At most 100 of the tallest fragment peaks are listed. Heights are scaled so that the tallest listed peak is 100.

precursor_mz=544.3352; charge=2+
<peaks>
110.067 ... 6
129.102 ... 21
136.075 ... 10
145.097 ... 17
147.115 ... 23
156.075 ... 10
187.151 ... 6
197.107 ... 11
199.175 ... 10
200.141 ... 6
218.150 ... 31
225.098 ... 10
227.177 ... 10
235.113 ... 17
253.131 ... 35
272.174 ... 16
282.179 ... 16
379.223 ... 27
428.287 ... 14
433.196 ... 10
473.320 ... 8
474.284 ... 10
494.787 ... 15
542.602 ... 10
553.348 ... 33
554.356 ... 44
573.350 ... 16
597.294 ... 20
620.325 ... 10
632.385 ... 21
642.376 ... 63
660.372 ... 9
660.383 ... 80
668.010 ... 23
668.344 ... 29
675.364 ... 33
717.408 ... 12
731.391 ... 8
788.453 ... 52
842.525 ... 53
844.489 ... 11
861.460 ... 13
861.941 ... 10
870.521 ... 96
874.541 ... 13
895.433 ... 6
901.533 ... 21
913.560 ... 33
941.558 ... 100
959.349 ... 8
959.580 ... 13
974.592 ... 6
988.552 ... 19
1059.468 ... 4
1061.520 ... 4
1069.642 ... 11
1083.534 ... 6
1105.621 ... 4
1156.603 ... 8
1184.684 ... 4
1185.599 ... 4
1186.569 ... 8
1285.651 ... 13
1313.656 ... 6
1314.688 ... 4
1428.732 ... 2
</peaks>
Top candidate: GRLFVSPLAK
Confidence in the match: secure, 99%
Alternatives: none in contention
PTMs: none; Calculated mass: 1086.6550 Da; Precursor mass error: +0.8 ppm
Peak identities:
941.558  b9
870.521  b8
660.383  b6
642.376  b6-H2O
842.525  a8
913.560  a9
218.150  y2
379.223  b7++
147.115  y1
129.102  y1-H2O
632.385  a6
573.350  b5
428.287  y4
874.541  y8
197.107  b2-NH3
474.284  b4
200.141  y2-H2O

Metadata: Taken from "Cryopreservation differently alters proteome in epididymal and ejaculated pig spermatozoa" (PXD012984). Organism of origin: Sus scrofa domesticus. The sample: material: spermatozoa. Peptides were produced with trypsin as the protease. Data acquired on TripleTOF 5600.